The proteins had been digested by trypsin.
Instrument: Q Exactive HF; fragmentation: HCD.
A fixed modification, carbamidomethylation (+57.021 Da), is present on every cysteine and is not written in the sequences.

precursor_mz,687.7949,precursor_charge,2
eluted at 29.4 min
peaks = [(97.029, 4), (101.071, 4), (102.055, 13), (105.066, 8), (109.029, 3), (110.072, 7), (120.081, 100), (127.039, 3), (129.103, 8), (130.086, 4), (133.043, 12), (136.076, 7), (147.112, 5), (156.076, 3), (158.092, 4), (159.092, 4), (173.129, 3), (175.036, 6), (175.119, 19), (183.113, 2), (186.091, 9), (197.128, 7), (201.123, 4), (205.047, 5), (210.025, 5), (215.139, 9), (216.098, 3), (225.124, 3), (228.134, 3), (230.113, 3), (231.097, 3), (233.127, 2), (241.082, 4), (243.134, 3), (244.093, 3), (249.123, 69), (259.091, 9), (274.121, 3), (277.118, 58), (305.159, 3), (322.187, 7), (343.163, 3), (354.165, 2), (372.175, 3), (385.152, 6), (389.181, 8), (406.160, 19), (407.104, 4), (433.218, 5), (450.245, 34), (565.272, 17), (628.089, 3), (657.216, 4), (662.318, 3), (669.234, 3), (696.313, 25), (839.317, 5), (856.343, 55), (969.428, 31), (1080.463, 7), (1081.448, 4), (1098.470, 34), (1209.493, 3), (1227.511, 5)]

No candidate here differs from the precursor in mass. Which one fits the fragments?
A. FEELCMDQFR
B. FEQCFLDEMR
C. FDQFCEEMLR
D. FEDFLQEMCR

Candidate A, FEELCMDQFR.

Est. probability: 99%
Peak identities: 175.12 (y1) | 322.19 (y2) | 450.25 (y3) | 565.27 (y4) | 696.31 (y5) | 856.34 (y6) | 969.43 (y7) | 1098.47 (y8) | 1227.51 (y9) | 277.12 (b2) | 406.16 (b3) | 158.09 (y1-NH3) | 305.16 (y2-NH3) | 433.22 (y3-NH3) | 839.32 (y6-NH3) | 1080.46 (y8-H2O) | 1081.45 (y8-NH3) | 1209.49 (y9-H2O) | 249.12 (a2) | 215.14 (int(EL-CO)) | 216.10 (int(DQ-CO)) | 225.12 (int(EL-H2O)) | 231.10 (int(EE-CO)) | 241.08 (int(EE-H2O)) | 243.13 (int(EL)) | 244.09 (int(DQ)) | 259.09 (int(EE)) | 274.12 (int(LC)) | 354.17 (int(EEL-H2O)) | 372.18 (int(EEL)) | 407.10 (int(CMD)) | 101.07 (Q immonium) | 102.06 (E immonium) | 120.08 (F immonium) | 133.04 (C(cam) immonium)